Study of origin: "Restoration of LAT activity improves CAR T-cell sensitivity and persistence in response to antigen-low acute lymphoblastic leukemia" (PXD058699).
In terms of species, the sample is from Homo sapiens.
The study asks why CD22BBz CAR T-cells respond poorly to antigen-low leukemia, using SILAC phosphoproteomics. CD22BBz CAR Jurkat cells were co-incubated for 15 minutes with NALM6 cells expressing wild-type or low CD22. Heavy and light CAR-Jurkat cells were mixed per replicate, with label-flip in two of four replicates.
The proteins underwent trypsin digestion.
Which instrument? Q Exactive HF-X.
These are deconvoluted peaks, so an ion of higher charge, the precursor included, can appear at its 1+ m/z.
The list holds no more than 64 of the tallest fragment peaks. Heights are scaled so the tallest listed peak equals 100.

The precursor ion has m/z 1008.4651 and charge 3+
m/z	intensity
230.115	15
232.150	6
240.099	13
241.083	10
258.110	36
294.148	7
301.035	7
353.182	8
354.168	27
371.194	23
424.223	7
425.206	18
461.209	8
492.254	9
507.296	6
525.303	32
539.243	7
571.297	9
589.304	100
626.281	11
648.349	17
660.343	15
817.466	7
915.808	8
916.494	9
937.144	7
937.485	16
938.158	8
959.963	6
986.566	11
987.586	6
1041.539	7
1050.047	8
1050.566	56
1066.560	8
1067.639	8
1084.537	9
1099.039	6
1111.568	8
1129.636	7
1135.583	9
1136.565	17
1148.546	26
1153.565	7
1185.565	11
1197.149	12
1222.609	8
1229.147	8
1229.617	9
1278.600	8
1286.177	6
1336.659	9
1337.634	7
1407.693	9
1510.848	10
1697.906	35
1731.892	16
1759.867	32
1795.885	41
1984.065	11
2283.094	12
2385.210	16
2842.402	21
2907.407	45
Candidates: {"QELANSSDATLPDRPLS(ph)PPLT(ph)APPTM(ox)K": "very likely, 90%"}
PTMs: phosphorylation on S17, phosphorylation on T21 and oxidation on M26
Formula: C123H205N33O49P2S
Monoisotopic mass: 3022.3760 Da
Precursor mass error: -0.8 ppm
Intensity explained: 48%
Bond coverage: 7 of 26
Protein: Rap1 GTPase-activating protein 2 (RAP1GAP2, Q684P5)
Protein positions: 29-55
Taxon: Homo sapiens
Precursor neutral mass: 3022.373 Da
Ion assignments:
230.12  a2
240.10  b2-H2O
241.08  b2-NH3
258.11  b2
294.15  y2
353.18  b3-H2O
354.17  b3-NH3
371.19  b3
424.22  b4-H2O
425.21  b4-NH3
492.25  y4
525.30  y5-CH4SO
539.24  b5-NH3
571.30  y5-H2O
589.30  y5
626.28  b6-NH3
660.34  y6
1050.57  y10-H3PO4
1148.55  y10
1795.89  y16-H3PO4